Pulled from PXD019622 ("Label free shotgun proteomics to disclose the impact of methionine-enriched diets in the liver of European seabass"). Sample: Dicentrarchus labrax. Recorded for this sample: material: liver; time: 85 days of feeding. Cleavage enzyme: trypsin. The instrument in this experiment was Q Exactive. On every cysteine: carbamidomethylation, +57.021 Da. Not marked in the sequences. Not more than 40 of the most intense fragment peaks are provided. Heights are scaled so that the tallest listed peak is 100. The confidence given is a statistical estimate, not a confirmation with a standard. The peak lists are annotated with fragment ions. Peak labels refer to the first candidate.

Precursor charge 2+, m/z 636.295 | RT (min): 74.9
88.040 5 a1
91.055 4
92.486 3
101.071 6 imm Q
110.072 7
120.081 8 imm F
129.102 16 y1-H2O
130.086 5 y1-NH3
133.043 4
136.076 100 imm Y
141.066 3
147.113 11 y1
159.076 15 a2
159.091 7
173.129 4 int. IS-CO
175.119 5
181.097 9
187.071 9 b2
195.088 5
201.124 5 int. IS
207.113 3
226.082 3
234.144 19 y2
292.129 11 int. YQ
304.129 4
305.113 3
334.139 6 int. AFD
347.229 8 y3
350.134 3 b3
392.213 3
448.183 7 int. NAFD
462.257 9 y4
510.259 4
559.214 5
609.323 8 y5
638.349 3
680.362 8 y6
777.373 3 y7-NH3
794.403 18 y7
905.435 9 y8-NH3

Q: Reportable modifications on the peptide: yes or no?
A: No, there is none to report.

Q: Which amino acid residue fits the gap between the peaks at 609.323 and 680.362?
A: With a residue mass of 71.037, alanine (A) matches the gap of 71.039.

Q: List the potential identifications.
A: DAYQNAFDISK
ID confidence: 0.90
Close rivals: n/a

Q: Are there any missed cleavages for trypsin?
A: There are none.

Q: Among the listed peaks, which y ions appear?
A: y1, y2, y3, y4, y5, y6 and y7.

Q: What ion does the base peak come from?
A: Peak m/z 136.076 -> imm Y: the immonium ion of tyrosine.

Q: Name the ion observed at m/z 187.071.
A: It is b2 at m/z 187.071: the first 2 residues (DA), charge 1+.